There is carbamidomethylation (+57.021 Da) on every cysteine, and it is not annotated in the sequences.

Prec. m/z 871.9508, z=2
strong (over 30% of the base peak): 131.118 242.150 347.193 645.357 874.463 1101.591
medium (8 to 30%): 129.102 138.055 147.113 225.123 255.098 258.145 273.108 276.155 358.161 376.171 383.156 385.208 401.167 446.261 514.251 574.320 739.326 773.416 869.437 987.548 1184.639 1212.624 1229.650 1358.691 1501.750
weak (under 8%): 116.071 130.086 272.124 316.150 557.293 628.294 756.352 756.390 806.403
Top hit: LQE[+14.0157]EQNITQAQVAEK, 90%
Mass error: +1.4 ppm | Intensity explained: 88% | Backbone bonds with an ion: 13 of 14 | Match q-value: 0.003 | Residues whose order the peaks leave open: L1-Q2
Peak assignments: y1-H2O 129.102, y1-NH3 130.086, y1 147.113, b2-NH3 225.123, b2 242.150, internal E[+14.0157]E-H2O 255.098, y2-H2O 258.145, internal QE[+14.0157] 272.124, internal E[+14.0157]E 273.108, y2 276.155, y3 347.193, internal QE[+14.0157]E-H2O 383.156, b3 385.208, internal QE[+14.0157]E 401.167, y4 446.261, b4 514.251, y5-NH3 557.293, y5 574.320, y6 645.357, b6-NH3 739.326, b6 756.352, y7-NH3 756.390, y7 773.416, y14-H2O++ 806.403, b7 869.437, y8 874.463, y9 987.548, y10 1101.591, y11-NH3 1212.624, y11 1229.650, y12 1358.691, y13 1501.750

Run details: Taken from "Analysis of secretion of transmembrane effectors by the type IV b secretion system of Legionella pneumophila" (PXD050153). The sample is from Legionella pneumophila. The protease here was trypsin. Instrument and fragmentation method: Q Exactive, HCD.